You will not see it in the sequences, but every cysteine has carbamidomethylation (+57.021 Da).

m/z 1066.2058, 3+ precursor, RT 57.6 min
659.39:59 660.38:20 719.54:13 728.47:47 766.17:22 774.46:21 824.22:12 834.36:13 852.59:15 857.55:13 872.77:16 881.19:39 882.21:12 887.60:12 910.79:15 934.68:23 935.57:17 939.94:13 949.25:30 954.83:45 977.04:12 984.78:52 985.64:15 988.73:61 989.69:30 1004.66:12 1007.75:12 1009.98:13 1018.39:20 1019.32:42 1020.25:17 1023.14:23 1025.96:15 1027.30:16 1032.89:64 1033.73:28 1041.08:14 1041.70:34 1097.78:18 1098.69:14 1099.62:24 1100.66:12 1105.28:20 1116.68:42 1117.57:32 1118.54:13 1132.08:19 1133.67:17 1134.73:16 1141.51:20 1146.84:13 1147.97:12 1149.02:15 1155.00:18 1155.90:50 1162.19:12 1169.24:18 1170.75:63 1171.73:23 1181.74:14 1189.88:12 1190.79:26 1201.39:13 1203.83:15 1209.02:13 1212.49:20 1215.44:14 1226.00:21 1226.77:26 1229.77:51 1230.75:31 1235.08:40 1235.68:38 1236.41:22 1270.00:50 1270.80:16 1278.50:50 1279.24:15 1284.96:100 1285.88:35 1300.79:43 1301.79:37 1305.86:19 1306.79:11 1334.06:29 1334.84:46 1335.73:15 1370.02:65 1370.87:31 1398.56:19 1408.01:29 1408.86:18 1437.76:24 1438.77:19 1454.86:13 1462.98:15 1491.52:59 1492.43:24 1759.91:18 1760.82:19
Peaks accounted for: y7 659.39, y8 +N(deam) 774.46, y9 +L 887.60, y10 +T 988.73, y11 +Q 1116.68, y12 +I 1229.77, y13 +A 1300.79, y14 +H 1437.76, y14(2+) 719.54, y20(2+) 1032.89, y22(2+) +FE 1170.75, y23(2+) +E 1235.08, y24(2+) +V 1284.96, y26(2+) +GI 1370.02, y27(2+) +W 1462.98, y28(2+) +G 1491.52, b7 728.47, b8 +E 857.55, b9 +F 1004.66, b10 +E 1133.67, b16 1759.91, b17(2+) +H 949.25, b18(2+) +A 984.78, b19(2+) +I 1041.08, b20(2+) +Q 1105.28, b21(2+) +T 1155.90, b22(2+) +L 1212.49, b23(2+) +N(deam) 1270.00, b26(2+) +GAE 1398.56, b27(2+) +L 1454.86, y11-NH3 1099.62, b21-H2O(2+) 1146.84, b15(2+) or y23(3+) 824.22, y7 13C 660.38, y10 13C 989.69, y11-NH3 13C 1100.66, y11 13C 1117.57, b10 13C 1134.73, y12 13C 1230.75, y13 13C 1301.79, y14 13C 1438.77, b16 13C 1760.82
Top hit: SKGWGIVEFESPEEALHAIQTLN(deam)GAELGGR
Chance of being right: 0.95
Modified residues: deamidation on N23
Theoretical neutral mass: 3195.5837 Da
Precursor mass error: +3.7 ppm
Share of listed intensity explained: 53%
Source protein: Gbp1p (GBP1, Q39568)
Location: 50-79
Taxon: Chlamydomonas reinhardtii

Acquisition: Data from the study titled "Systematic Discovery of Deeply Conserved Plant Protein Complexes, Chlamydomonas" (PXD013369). This one is from Chlamydomonas reinhardtii. Recorded for this sample: run type: fraction series; material: whole cells; fraction: 50. Proteins were proteolysed with trypsin. Acquired with CID fragmentation. Expect fragment mass errors of up to 0.5 m/z.